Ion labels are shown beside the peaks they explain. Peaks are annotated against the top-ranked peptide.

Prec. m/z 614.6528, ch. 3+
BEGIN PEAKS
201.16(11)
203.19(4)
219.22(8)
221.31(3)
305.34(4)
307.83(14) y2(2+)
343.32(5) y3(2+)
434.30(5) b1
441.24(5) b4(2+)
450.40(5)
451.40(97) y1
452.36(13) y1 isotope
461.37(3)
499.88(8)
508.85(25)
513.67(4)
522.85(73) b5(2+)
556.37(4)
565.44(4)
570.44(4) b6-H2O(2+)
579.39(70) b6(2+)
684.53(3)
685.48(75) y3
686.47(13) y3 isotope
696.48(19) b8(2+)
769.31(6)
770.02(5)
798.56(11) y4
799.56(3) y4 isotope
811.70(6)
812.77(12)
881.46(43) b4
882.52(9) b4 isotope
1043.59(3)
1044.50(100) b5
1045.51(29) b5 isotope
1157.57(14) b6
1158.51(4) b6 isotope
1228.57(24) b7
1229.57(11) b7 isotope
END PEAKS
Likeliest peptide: (itraq8)-ENDW(diox)YLAYK(itraq8)
How sure: fairly confident, 85%
Competing matches: none of these - doubtful, 15%
Chemical formula: C71[13C]14H124N18[15N]2O25; Monoisotopic mass: 1840.9457 Da; Backbone bonds with an ion: 6 of 8; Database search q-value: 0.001; Protein: DNA mismatch repair protein Msh2 (Msh2, P54275); Neutral mass: 1840.937 Da; Stretches of unproven order: N2-W4

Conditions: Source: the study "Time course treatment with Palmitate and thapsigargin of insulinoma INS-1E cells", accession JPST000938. Sample: Rattus rattus. Sample details: material: INS-1E insulinoma cells; strain: INS-1E. Proteolysis: trypsin. The spectra come from LTQ Orbitrap Velos, and fragmentation was by CID. Fragment masses are of low resolution, good to about 0.5 m/z.